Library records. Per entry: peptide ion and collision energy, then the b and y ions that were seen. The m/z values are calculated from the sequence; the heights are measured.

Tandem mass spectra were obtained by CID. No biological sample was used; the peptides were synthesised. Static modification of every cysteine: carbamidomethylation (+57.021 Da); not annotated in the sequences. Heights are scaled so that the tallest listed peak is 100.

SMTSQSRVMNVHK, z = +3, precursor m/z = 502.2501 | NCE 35
```text
- 147.113 | 1 [y(1)]
- 192.124 | 1 [y(3)++]
- 219.080 | 9 [b(2)]
- 249.145 | 1 [y(4)++]
- 284.172 | 1 [y(2)]
- 314.665 | 1 [y(5)++]
- 320.127 | 2 [b(3)]
- 364.200 | 1 [y(6)++]
- 383.240 | 1 [y(3)]
- 407.159 | 1 [b(4)]
- 439.213 | 1 [b(8)++]
- 442.250 | 1 [y(7)++]
- 485.766 | 5 [y(8)++]
- 497.283 | 2 [y(4)]
- 504.734 | 1 [b(9)++]
- 535.218 | 1 [b(5)]
- 549.795 | 4 [y(9)++]
- 561.755 | 1 [b(10)++]
- 593.311 | 10 [y(10)++]
- 611.289 | 1 [b(11)++]
- 622.250 | 1 [b(6)]
- 628.324 | 2 [y(5)]
- 643.835 | 100 [y(11)++]
- 679.819 | 5 [b(12)++]
- 709.356 | 2 [y(12)++]
- 727.392 | 1 [y(6)]
- 778.351 | 1 [b(7)]
- 877.420 | 1 [b(8)]
- 883.493 | 1 [y(7)]
- 970.525 | 1 [y(8)]
- 1008.460 | 1 [b(9)]
- 1221.571 | 1 [b(11)]
```

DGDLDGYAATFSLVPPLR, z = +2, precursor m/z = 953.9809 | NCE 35
```text
- 288.083 | 1 [b(3)]
- 288.203 | 1 [y(2)]
- 385.256 | 1 [y(3)]
- 401.167 | 1 [b(4)]
- 482.309 | 100 [y(4)]
- 515.308 | 1 [y(9)++]
- 516.194 | 2 [b(5)]
- 550.827 | 1 [y(10)++]
- 573.215 | 1 [b(6)]
- 581.377 | 9 [y(5)]
- 586.345 | 1 [y(11)++]
- 694.461 | 4 [y(6)]
- 696.388 | 1 [y(13)++]
- 736.278 | 4 [b(7)]
- 781.493 | 11 [y(7)]
- 807.316 | 4 [b(8)]
- 810.443 | 1 [y(15)++]
- 878.353 | 6 [b(9)]
- 896.467 | 1 [y(17)++]
- 928.561 | 7 [y(8)]
- 979.400 | 2 [b(10)]
- 1029.609 | 11 [y(9)]
- 1100.646 | 10 [y(10)]
- 1126.469 | 6 [b(11)]
- 1171.683 | 11 [y(11)]
- 1213.501 | 2 [b(12)]
- 1326.585 | 6 [b(13)]
- 1334.747 | 2 [y(12)]
- 1391.768 | 5 [y(13)]
- 1425.653 | 91 [b(14)]
- 1506.795 | 2 [y(14)]
- 1522.706 | 1 [b(15)]
- 1619.879 | 1 [y(15)]
- 1732.843 | 2 [b(17)]
- 1734.906 | 1 [y(16)]
```

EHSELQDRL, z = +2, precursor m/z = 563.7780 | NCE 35
```text
- 242.095 | 1 [b(4)++]
- 267.109 | 32 [b(2)]
- 288.203 | 17 [y(2)]
- 354.141 | 5 [b(3)]
- 403.230 | 22 [y(3)]
- 420.180 | 1 [b(7)++]
- 483.183 | 4 [b(4)]
- 498.231 | 20 [b(8)++]
- 499.257 | 17 [y(8)++]
- 531.289 | 43 [y(4)]
- 596.267 | 6 [b(5)]
- 644.373 | 34 [y(5)]
- 724.326 | 2 [b(6)]
- 773.415 | 26 [y(6)]
- 839.353 | 6 [b(7)]
- 860.447 | 100 [y(7)]
- 995.454 | 1 [b(8)]
- 997.506 | 1 [y(8)]
```

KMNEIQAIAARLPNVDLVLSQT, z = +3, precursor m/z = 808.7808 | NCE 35
```text
- 248.124 | 2 [y(2)]
- 252.118 | 1 [b(4)++]
- 335.156 | 3 [y(3)]
- 374.186 | 1 [b(3)]
- 408.208 | 1 [b(7)++]
- 448.240 | 8 [y(4)]
- 500.268 | 1 [b(9)++]
- 503.228 | 1 [b(4)]
- 547.309 | 3 [y(5)]
- 613.837 | 7 [b(11)++]
- 616.312 | 2 [b(5)]
- 670.379 | 15 [b(12)++]
- 713.407 | 10 [y(13)++]
- 744.371 | 11 [b(6)]
- 748.925 | 19 [y(14)++]
- 775.420 | 14 [y(7)]
- 815.408 | 2 [b(7)]
- 825.461 | 11 [b(15)++]
- 874.488 | 3 [y(8)]
- 882.975 | 10 [b(16)++]
- 928.492 | 3 [b(8)]
- 939.517 | 22 [b(17)++]
- 961.557 | 6 [y(18)++]
- 988.531 | 14 [y(9)]
- 989.051 | 100 [b(18)++]
- 999.529 | 5 [b(9)]
- 1026.078 | 6 [y(19)++]
- 1045.593 | 76 [b(19)++]
- 1070.566 | 5 [b(10)]
- 1083.100 | 2 [y(20)++]
- 1085.584 | 6 [y(10)]
- 1089.109 | 39 [b(20)++]
- 1148.620 | 7 [y(21)++]
- 1153.138 | 19 [b(21)++]
- 1198.668 | 1 [y(11)]
- 1226.667 | 2 [b(11)]
- 1339.751 | 1 [b(12)]
- 1354.769 | 1 [y(12)]
- 1425.806 | 1 [y(13)]
- 1436.804 | 1 [b(13)]
```

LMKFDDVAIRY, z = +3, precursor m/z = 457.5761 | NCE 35
```text
- 182.081 | 2 [y(1)]
- 187.117 | 2 [b(3)++]
- 226.137 | 2 [y(3)++]
- 245.132 | 4 [b(2)]
- 261.655 | 16 [y(4)++]
- 311.190 | 6 [y(5)++]
- 318.165 | 2 [b(5)++]
- 338.182 | 12 [y(2)]
- 368.703 | 1 [y(6)++]
- 373.227 | 1 [b(3)]
- 375.678 | 10 [b(6)++]
- 425.212 | 28 [b(7)++]
- 426.217 | 12 [y(7)++]
- 451.266 | 42 [y(3)]
- 499.751 | 1 [y(8)++]
- 517.273 | 1 [b(9)++]
- 520.295 | 1 [b(4)]
- 522.303 | 100 [y(4)]
- 563.798 | 28 [y(9)++]
- 595.324 | 5 [b(10)++]
- 621.372 | 4 [y(5)]
- 629.318 | 15 [y(10)++]
- 635.322 | 3 [b(5)]
- 736.399 | 2 [y(6)]
- 750.349 | 21 [b(6)]
- 849.417 | 10 [b(7)]
- 851.426 | 1 [y(7)]
- 920.455 | 2 [b(8)]
- 998.494 | 1 [y(8)]
```

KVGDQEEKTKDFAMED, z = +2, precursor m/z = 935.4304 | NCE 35
```text
- 263.087 | 1 [y(2)]
- 285.192 | 1 [b(3)]
- 394.128 | 1 [y(3)]
- 400.219 | 3 [b(4)]
- 465.165 | 1 [y(4)]
- 508.256 | 1 [b(9)++]
- 528.278 | 1 [b(5)]
- 542.753 | 1 [y(9)++]
- 572.304 | 1 [b(10)++]
- 607.274 | 1 [y(10)++]
- 612.233 | 2 [y(5)]
- 629.817 | 1 [b(11)++]
- 657.320 | 2 [b(6)]
- 703.352 | 2 [b(12)++]
- 727.260 | 1 [y(6)]
- 738.870 | 4 [b(13)++]
- 786.363 | 2 [b(7)]
- 793.338 | 1 [y(13)++]
- 804.390 | 13 [b(14)++]
- 821.849 | 5 [y(14)++]
- 855.355 | 2 [y(7)]
- 868.912 | 16 [b(15)++]
- 871.383 | 100 [y(15)++]
- 914.458 | 3 [b(8)]
- 956.403 | 2 [y(8)]
- 1015.505 | 1 [b(9)]
- 1084.498 | 2 [y(9)]
- 1143.600 | 2 [b(10)]
- 1213.541 | 1 [y(10)]
- 1258.627 | 4 [b(11)]
- 1342.583 | 1 [y(11)]
- 1405.696 | 1 [b(12)]
- 1470.642 | 1 [y(12)]
- 1476.733 | 1 [b(13)]
- 1585.669 | 1 [y(13)]
- 1607.773 | 1 [b(14)]
- 1642.690 | 1 [y(14)]
- 1741.759 | 1 [y(15)]
```

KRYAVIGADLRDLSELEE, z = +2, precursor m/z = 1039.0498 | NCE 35
```text
- 390.187 | 1 [y(3)]
- 448.267 | 1 [b(3)]
- 487.775 | 1 [b(9)++]
- 519.230 | 1 [y(4)]
- 519.304 | 1 [b(4)]
- 544.317 | 2 [b(10)++]
- 552.283 | 1 [y(9)++]
- 606.262 | 1 [y(5)]
- 618.372 | 2 [b(5)]
- 622.367 | 2 [b(11)++]
- 645.315 | 1 [y(11)++]
- 679.881 | 14 [b(12)++]
- 719.346 | 1 [y(6)]
- 730.367 | 1 [y(13)++]
- 731.456 | 2 [b(6)]
- 736.423 | 2 [b(13)++]
- 788.478 | 1 [b(7)]
- 815.420 | 1 [y(15)++]
- 844.460 | 12 [b(15)++]
- 859.515 | 2 [b(8)]
- 896.952 | 1 [y(16)++]
- 901.002 | 4 [b(16)++]
- 965.523 | 40 [b(17)++]
- 974.542 | 100 [b(9)]
- 990.474 | 1 [y(8)]
- 1087.626 | 1 [b(10)]
- 1103.558 | 68 [y(9)]
- 1218.585 | 2 [y(10)]
- 1243.727 | 1 [b(11)]
- 1289.622 | 1 [y(11)]
- 1346.643 | 4 [y(12)]
- 1358.754 | 3 [b(12)]
- 1459.728 | 3 [y(13)]
- 1558.796 | 1 [y(14)]
- 1558.870 | 1 [b(14)]
- 1629.833 | 2 [y(15)]
- 1687.913 | 1 [b(15)]
- 1792.896 | 3 [y(16)]
- 1800.997 | 1 [b(16)]
- 1930.039 | 1 [b(17)]
- 1948.997 | 1 [y(17)]
```

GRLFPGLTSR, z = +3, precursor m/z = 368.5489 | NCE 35
```text
- 164.111 | 1 [b(3)++]
- 175.119 | 7 [y(1)]
- 182.103 | 10 [y(3)++]
- 214.130 | 1 [b(2)]
- 237.645 | 3 [b(4)++]
- 238.645 | 17 [y(4)++]
- 262.151 | 21 [y(2)]
- 267.156 | 1 [y(5)++]
- 286.171 | 69 [b(5)++]
- 314.682 | 58 [b(6)++]
- 315.682 | 46 [y(6)++]
- 327.214 | 4 [b(3)]
- 363.199 | 100 [y(3)]
- 371.224 | 1 [b(7)++]
- 389.216 | 2 [y(7)++]
- 421.748 | 26 [b(8)++]
- 445.758 | 1 [y(8)++]
- 465.264 | 2 [b(9)++]
- 474.282 | 76 [b(4)]
- 476.283 | 19 [y(4)]
- 533.304 | 19 [y(5)]
- 571.335 | 1 [b(5)]
- 628.357 | 27 [b(6)]
- 630.357 | 4 [y(6)]
- 741.441 | 6 [b(7)]
- 842.488 | 1 [b(8)]
```

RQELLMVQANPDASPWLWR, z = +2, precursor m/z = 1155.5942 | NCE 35
```text
- 361.198 | 1 [y(2)]
- 414.210 | 2 [b(3)]
- 474.282 | 1 [y(3)]
- 527.294 | 1 [b(4)]
- 535.295 | 1 [b(9)++]
- 564.285 | 1 [y(9)++]
- 592.316 | 1 [b(10)++]
- 640.378 | 1 [b(5)]
- 640.843 | 1 [b(11)++]
- 660.362 | 1 [y(4)]
- 698.356 | 1 [b(12)++]
- 720.855 | 1 [y(12)++]
- 733.875 | 1 [b(13)++]
- 757.414 | 6 [y(5)]
- 770.389 | 1 [y(13)++]
- 771.418 | 2 [b(6)]
- 777.391 | 1 [b(14)++]
- 825.917 | 1 [b(15)++]
- 835.909 | 1 [y(14)++]
- 844.446 | 5 [y(6)]
- 870.487 | 4 [b(7)]
- 892.451 | 1 [y(15)++]
- 915.484 | 100 [y(7)]
- 918.957 | 1 [b(16)++]
- 975.499 | 1 [b(17)++]
- 998.545 | 5 [b(8)]
- 1013.514 | 2 [y(17)++]
- 1030.510 | 3 [y(8)]
- 1068.538 | 2 [b(18)++]
- 1069.582 | 5 [b(9)]
- 1077.544 | 1 [y(18)++]
- 1127.563 | 17 [y(9)]
- 1183.625 | 9 [b(10)]
- 1241.606 | 4 [y(10)]
- 1280.678 | 1 [b(11)]
- 1312.643 | 6 [y(11)]
- 1395.705 | 91 [b(12)]
- 1440.702 | 3 [y(12)]
- 1466.742 | 5 [b(13)]
- 1539.770 | 3 [y(13)]
- 1553.774 | 9 [b(14)]
- 1650.827 | 1 [b(15)]
- 1670.811 | 2 [y(14)]
- 1783.895 | 2 [y(15)]
- 1836.906 | 2 [b(16)]
- 1896.979 | 7 [y(16)]
- 1949.990 | 2 [b(17)]
```